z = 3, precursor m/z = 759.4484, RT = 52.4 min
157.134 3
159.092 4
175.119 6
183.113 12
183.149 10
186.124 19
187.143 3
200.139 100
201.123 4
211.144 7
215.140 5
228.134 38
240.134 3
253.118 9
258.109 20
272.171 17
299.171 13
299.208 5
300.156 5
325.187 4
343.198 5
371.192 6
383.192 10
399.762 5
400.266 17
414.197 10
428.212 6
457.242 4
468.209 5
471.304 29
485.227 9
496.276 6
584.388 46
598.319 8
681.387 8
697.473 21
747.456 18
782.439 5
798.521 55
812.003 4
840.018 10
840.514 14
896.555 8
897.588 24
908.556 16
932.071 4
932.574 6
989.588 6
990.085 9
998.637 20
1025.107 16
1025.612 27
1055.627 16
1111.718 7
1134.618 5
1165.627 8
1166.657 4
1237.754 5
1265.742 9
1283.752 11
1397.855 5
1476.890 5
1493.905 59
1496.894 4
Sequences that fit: {"NIADALGKPLGDLTVTILAKPR": "99%"}
Modifications: none | Calculated monoisotopic mass: 2275.3264 Da | Precursor mass error: -1.3 ppm | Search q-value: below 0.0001 | Neutral mass: 2275.323 Da | Order not shown by the fragments: N1-I2, G7-K8, P9-D12
Fragment ions: {"y1": 175.12, "internal TV-H2O": 183.11, "internal PL-CO": 183.15, "internal GK": 186.12, "internal LT-CO": 187.14, "a2": 200.14, "internal TV": 201.12, "internal PL": 211.14, "internal LT": 215.14, "b2": 228.13, "internal ADA": 258.11, "y2": 272.17, "b3": 299.17, "internal LGK": 299.21, "internal IAD": 300.16, "internal IADA": 371.19, "internal PLGD": 383.19, "y7^2": 399.76, "y3": 400.27, "b4": 414.20, "b5-NH3": 468.21, "y4": 471.30, "internal PLGDL": 496.28, "y5": 584.39, "b6": 598.32, "y6": 697.47, "y14^2": 747.46, "y7": 798.52, "y16^2": 840.02, "y16^2 M+1": 840.51, "y17^2": 896.56, "y8": 897.59, "y18^2": 932.07, "y18^2 M+1": 932.57, "y19^2": 989.59, "y19^2 M+1": 990.09, "y9": 998.64, "y20^2": 1025.11, "y20^2 M+1": 1025.61, "y10": 1111.72, "b12": 1165.63, "y14-NH3": 1476.89, "y14": 1493.91}

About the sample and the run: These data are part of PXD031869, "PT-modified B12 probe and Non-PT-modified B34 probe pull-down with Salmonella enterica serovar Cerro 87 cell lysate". Sample source (organism): Salmonella enterica subsp. enterica serovar Cerro. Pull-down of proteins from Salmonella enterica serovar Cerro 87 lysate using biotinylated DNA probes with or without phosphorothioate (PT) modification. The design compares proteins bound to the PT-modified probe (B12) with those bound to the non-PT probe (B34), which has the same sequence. The sample: strain: Cerro 87; material: cell lysate pull-down; medium: LB; treatment: PT-modified DNA probe B12 pull-down. Peptides were produced with trypsin as the protease. Spectrometer: Q Exactive.